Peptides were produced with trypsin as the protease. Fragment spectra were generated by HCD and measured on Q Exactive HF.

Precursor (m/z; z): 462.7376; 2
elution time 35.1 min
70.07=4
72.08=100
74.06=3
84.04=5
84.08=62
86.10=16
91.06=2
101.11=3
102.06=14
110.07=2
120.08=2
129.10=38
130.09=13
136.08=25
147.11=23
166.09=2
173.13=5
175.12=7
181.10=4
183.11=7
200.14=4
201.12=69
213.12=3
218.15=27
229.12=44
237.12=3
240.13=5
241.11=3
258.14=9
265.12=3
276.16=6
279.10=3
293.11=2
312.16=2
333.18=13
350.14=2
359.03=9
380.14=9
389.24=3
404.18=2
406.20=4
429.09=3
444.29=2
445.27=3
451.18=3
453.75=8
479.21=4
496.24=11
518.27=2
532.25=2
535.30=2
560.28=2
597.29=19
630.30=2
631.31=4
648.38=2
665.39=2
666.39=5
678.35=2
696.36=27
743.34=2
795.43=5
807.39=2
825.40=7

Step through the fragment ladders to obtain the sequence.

The neutral mass of the precursor (m/z 462.7376, 2+) is 923.461 Da.

From the C-terminus, the y series, with water plus one proton (19.018) as its origin:
y1 147.11: +128.09 = K
y2 218.15: +71.04 = A
y3 333.18: +115.03 = D
y4 496.24: +163.06 = Y
y5 597.29: +101.05 = T
y6 696.36: +99.07 = V
y7 825.40: +129.04 = E
Interval from the last y ion to the full peptide (MH+): 99.07 = V

The assignment is VEVTYDAK, and calculation gives its mass as 923.460 Da.

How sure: firm
Fragment assignments:
ion	m/z
imm. V	72.08
imm. T	74.06
imm. E-H2O	84.04
imm. K-NH3	84.08
imm. K	101.11
imm. E	102.06
y1-H2O	129.10
y1-NH3	130.09
imm. Y	136.08
y1	147.11
y2-H2O	200.14
a2	201.12
y2	218.15
b2	229.12
int TY-CO	237.12
int TY	265.12
int YD	279.10
y3	333.18
int YDA	350.14
int TYD	380.14
int TYDA	451.18
y4-NH3	479.21
y4	496.24
y5	597.29
y6-H2O	678.35
y6	696.36
y7-H2O	807.39
y7	825.40